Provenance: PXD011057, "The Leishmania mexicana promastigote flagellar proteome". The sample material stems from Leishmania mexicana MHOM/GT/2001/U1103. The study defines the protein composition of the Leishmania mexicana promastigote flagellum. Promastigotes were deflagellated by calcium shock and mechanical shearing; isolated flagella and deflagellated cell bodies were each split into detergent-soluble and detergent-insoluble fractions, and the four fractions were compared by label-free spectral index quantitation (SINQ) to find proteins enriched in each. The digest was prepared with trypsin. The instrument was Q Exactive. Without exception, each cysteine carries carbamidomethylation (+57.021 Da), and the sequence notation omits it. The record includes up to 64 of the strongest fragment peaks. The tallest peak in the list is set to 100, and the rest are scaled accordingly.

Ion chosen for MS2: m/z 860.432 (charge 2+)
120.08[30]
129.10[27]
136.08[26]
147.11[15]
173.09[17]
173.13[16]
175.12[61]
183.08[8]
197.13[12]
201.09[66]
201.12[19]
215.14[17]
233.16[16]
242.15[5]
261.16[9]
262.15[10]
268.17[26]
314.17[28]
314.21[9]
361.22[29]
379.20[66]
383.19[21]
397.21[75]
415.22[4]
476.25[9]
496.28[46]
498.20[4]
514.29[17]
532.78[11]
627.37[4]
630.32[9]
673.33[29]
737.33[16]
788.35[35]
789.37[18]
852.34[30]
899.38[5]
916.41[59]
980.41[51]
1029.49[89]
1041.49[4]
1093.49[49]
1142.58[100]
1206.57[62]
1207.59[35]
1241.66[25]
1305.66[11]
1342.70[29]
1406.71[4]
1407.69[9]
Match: EAITVLLQDM(ox)NDVSR (99%)
Modifications: oxidation on M10 | Molecular formula: C71H122N20O27S | Bonds covered: 12 of 14 | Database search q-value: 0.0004 | From protein: Clathrin heavy chain (LMXM_36_1630, E9AST4) | Taxon: Leishmania mexicana | Measured neutral mass: 1718.849 Da | Order not fixed by the main ion series: E1-A2, M10-N11
Assigned peaks:
120.08[30] (?)
129.10[27] (?)
136.08[26] (?)
147.11[15] (?)
173.09[17] (a2)
173.13[16] (internal TV-CO)
175.12[61] (y1)
183.08[8] (b2-H2O)
197.13[12] (internal IT-H2O)
201.09[66] (b2)
201.12[19] (internal TV)
215.14[17] (internal IT)
233.16[16] (?)
242.15[5] (internal LQ)
261.16[9] (?)
262.15[10] (y2)
268.17[26] (?)
314.17[28] (b3)
314.21[9] (internal ITV)
361.22[29] (y3)
379.20[66] (?)
383.19[21] (?)
397.21[75] (b4-H2O)
415.22[4] (b4)
476.25[9] (y4)
496.28[46] (b5-H2O)
498.20[4] (?)
514.29[17] (b5)
532.78[11] (?)
627.37[4] (b6)
630.32[9] (?)
673.33[29] (y6-CH4SO)
737.33[16] (y6)
788.35[35] (y7-CH4SO)
789.37[18] (?)
852.34[30] (y7)
899.38[5] (?)
916.41[59] (y8-CH4SO)
980.41[51] (y8)
1029.49[89] (y9-CH4SO)
1041.49[4] (?)
1093.49[49] (y9)
1142.58[100] (y10-CH4SO)
1206.57[62] (y10)
1207.59[35] (?)
1241.66[25] (?)
1305.66[11] (y11)
1342.70[29] (y12-CH4SO)
1406.71[4] (y12)
1407.69[9] (?)